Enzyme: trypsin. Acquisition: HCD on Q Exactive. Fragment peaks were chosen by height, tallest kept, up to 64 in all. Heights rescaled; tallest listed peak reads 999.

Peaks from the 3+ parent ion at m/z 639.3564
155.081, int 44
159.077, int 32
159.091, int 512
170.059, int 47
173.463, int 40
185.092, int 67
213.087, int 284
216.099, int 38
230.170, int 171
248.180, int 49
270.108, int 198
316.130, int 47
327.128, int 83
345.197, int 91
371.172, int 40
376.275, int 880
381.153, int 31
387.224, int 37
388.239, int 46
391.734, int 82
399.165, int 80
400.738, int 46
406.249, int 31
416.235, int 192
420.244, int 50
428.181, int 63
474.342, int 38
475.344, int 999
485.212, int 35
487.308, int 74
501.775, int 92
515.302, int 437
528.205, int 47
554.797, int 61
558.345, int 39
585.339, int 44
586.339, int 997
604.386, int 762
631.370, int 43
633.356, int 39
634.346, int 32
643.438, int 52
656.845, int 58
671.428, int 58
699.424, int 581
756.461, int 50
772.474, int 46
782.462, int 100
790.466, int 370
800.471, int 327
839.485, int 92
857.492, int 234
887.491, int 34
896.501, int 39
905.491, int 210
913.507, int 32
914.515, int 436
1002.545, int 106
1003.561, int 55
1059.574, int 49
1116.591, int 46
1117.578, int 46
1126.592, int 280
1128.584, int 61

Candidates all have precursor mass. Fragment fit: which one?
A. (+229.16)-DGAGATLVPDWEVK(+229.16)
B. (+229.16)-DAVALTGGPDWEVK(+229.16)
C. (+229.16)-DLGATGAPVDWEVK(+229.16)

B, which is (+229.16)-DAVALTGGPDWEVK(+229.16). b and y ions matched to peaks: 10 for A, 18 for B and 9 for C.

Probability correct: 99%
Fragment annotation:
376.275 → y1
475.344 → y2
604.386 → y3
790.466 → y4
905.491 → y5
1002.545 → y6
501.775 → y6²⁺
1059.574 → y7
1116.591 → y8
345.197 → b1
416.235 → b2
515.302 → b3
586.339 → b4
699.424 → b5
800.471 → b6
857.492 → b7
914.515 → b8
1126.592 → b10
387.224 → y4-NH3²⁺
782.462 → b6-H2O
839.485 → b7-H2O
896.501 → b8-H2O
388.239 → a2
487.308 → a3
558.345 → a4
671.428 → a5
772.474 → a6
633.356 → parent-H2O³⁺
155.081 → int GP
159.077 → int TG
185.092 → int PD-CO
213.087 → int PD
216.099 → int TGG
270.108 → int GPD
316.130 → int WE
327.128 → int GGPD
399.165 → int PDW
528.205 → int PDWE
159.091 → imm W
230.170 → cleaved tag